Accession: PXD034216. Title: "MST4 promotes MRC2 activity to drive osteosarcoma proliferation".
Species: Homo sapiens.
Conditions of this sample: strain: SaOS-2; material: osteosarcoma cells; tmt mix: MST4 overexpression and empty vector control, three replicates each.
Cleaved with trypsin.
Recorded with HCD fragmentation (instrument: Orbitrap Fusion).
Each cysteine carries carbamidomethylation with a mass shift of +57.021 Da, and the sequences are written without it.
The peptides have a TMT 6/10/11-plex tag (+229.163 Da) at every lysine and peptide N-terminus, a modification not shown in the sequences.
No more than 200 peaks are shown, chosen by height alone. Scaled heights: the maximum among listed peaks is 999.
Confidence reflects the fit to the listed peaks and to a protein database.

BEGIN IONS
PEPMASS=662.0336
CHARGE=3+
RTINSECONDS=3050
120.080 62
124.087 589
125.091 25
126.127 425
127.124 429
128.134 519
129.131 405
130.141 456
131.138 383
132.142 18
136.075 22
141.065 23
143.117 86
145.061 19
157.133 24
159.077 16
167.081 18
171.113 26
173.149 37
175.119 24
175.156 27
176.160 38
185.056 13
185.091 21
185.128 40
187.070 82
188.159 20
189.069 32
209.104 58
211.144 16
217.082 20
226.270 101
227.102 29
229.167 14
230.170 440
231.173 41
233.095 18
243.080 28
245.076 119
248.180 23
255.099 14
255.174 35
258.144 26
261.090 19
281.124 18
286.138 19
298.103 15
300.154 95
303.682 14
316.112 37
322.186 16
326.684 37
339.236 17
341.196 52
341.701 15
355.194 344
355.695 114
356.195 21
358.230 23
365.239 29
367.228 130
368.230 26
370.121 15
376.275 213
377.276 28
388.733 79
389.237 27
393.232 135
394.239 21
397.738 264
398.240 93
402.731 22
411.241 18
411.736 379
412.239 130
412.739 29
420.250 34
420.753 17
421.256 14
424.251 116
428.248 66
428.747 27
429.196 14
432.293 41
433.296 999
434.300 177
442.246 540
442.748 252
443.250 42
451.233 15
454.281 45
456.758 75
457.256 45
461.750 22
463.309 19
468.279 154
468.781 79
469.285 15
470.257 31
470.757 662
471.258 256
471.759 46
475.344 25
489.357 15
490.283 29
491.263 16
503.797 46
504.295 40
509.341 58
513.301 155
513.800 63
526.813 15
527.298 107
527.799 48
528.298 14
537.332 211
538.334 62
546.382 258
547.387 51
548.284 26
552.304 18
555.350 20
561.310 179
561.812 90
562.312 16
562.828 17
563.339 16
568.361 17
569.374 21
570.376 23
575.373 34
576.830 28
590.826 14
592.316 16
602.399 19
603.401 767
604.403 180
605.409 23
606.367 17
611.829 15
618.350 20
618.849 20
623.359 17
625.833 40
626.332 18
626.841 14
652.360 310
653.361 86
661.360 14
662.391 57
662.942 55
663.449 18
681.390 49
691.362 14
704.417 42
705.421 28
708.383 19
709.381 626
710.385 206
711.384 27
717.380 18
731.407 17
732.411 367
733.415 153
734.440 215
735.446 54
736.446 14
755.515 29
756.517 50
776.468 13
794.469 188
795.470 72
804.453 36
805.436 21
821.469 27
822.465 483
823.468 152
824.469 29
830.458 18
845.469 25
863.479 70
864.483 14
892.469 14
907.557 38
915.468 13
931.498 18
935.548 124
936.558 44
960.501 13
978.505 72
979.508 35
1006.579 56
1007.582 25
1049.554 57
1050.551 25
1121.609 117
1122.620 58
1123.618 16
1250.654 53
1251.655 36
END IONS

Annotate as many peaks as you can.
376.275 [y1 +K], 433.296 [y2 +G], 546.382 [y3 +L], 603.401 [y4 +G], 734.440 [y5 +M], 863.479 [y6 +E], 978.505 [y7 +D], 1049.554 [y8 +A], 367.228 [b1 +H], 424.251 [b2 +G], 537.332 [b3 +L], 652.360 [b4 +N[+0.9840]], 326.684 [b4++], 709.381 [b5 +G], 355.194 [b5++], 822.465 [b6 +I], 411.736 [b6++], 935.548 [b7 +L], 468.279 [b7++], 1006.579 [b8 +A], 503.797 [b8++], 1121.609 [b9 +D], 561.310 [b9++], 1250.654 [b10 +E], 625.833 [b10++], 845.469 [y6-H2O], 960.501 [y7-H2O], 804.453 [b6-H2O], 805.436 [b6-NH3], 402.731 [b6-H2O++], 552.304 [b9-H2O++], 339.236 [a1], 509.341 [a3], 681.390 [a5], 794.469 [a6], 907.557 [a7], 143.117 [GL-CO internal], 157.133 [LA-CO internal], 159.077 [AD-CO internal], 171.113 [GL internal], 185.128 [LA internal], 187.070 [AD internal], 189.069 [MG internal], 217.082 [DE-CO internal], 233.095 [EM-CO internal], 243.080 [EM-H2O internal], 245.076 [DE internal], 261.090 [EM internal], 286.138 [GLN[+0.9840] internal], 298.103 [ADE-H2O internal], 300.154 [LAD internal], 316.112 [ADE internal], 429.196 [LADE internal], 230.170 [cleaved tag], 126.127 [reporter], 127.124 [reporter], 128.134 [reporter], 129.131 [reporter], 130.141 [reporter], 131.138 [reporter], 132.142 [reporter iso1], 231.173 [cleaved tag iso1], 355.695 [b5++ iso1], 356.195 [b5++ iso2], 368.230 [b1 iso1], 377.276 [y1 iso1], 412.239 [b6++ iso1], 412.739 [b6++ iso2], 434.300 [y2 iso1], 468.781 [b7++ iso1], 469.285 [b7++ iso2], 504.295 [b8++ iso1], 538.334 [b3 iso1], 547.387 [y3 iso1], 561.812 [b9++ iso1], 562.312 [b9++ iso2], 604.403 [y4 iso1], 605.409 [y4 iso2], 626.332 [b10++ iso1], 653.361 [b4 iso1], 710.385 [b5 iso1], 711.384 [b5 iso2], 735.446 [y5 iso1], 736.446 [y5 iso2], 795.470 [a6 iso1], 823.468 [b6 iso1], 824.469 [b6 iso2], 864.483 [y6 iso1], 936.558 [b7 iso1], 979.508 [y7 iso1], 1007.582 [b8 iso1], 1050.551 [y8 iso1], 1122.620 [b9 iso1], 1123.618 [b9 iso2], 1251.655 [b10 iso1]

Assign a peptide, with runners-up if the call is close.
  HGLN[+0.9840]GILADEMGLGK, almost certain, 99%

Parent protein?
SWI/SNF-related matrix-associated actin-dependent regulator of chromatin subfamily A containing DEAD/H box 1 (SMARCAD1, Q9H4L7), residues 514 to 528.

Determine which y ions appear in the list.
y1, y2, y3, y4, y5, y6, y7 and y8.

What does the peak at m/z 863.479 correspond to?
It is y6 at m/z 863.479: the last 6 residues (EMGLGK), charge 1+.

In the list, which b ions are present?
b1, b2, b3, b4, b5, b6, b7, b8, b9 and b10.